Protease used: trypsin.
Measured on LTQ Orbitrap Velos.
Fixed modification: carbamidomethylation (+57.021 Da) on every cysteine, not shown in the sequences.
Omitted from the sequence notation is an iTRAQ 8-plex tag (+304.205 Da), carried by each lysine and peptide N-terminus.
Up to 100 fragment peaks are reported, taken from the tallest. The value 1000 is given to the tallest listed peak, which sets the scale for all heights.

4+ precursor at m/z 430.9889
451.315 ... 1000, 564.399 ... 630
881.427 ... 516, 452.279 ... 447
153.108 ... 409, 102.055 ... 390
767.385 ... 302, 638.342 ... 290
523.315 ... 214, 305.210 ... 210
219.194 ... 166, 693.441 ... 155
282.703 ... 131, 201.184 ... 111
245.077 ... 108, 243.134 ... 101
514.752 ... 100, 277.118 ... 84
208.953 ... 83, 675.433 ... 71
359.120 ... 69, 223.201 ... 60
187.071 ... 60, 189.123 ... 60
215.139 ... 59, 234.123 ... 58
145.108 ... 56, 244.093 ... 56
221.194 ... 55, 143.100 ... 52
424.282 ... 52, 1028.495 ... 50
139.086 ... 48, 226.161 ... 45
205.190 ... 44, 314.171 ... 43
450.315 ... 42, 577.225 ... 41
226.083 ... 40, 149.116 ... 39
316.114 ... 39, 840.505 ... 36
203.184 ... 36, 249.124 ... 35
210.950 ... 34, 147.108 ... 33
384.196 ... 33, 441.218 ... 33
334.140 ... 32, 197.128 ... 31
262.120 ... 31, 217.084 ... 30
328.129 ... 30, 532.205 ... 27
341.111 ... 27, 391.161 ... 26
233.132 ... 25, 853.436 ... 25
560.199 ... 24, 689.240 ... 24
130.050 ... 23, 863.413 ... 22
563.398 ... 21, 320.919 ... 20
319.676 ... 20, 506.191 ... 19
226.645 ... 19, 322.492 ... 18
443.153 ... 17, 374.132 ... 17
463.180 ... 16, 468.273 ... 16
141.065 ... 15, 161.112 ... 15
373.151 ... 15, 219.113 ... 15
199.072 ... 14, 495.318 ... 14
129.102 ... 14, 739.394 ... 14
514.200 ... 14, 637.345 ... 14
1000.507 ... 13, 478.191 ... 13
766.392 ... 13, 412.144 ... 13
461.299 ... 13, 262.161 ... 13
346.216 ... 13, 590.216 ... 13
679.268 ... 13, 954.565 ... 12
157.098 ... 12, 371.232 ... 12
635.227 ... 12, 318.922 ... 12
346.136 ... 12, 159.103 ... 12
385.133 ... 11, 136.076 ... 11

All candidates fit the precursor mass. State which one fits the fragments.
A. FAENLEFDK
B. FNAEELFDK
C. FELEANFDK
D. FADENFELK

D. b and y ions matched in the spectrum: 5 for A, 4 for B, 3 for C and 12 for D.

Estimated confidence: 99%
Peak assignments: 451.315 = y1; 226.161 = y1²⁺; 564.399 = y2; 282.703 = y2²⁺; 693.441 = y3; 840.505 = y4; 452.279 = b1; 523.315 = b2; 638.342 = b3; 767.385 = b4; 881.427 = b5; 1028.495 = b6; 675.433 = y3-H2O; 863.413 = b5-H2O; 424.282 = a1; 495.318 = a2; 739.394 = a4; 853.436 = a5; 187.071 = internal-AD; 215.139 = internal-EL-CO; 226.083 = internal-EN-H2O; 243.134 = internal-EL; 244.093 = internal-EN; 245.077 = internal-DE; 249.124 = internal-FE-CO; 277.118 = internal-FE; 316.114 = internal-ADE; 359.120 = internal-DEN; 373.151 = internal-ENF-H2O; 391.161 = internal-ENF; 102.055 = Imm-E; 305.210 = intact tag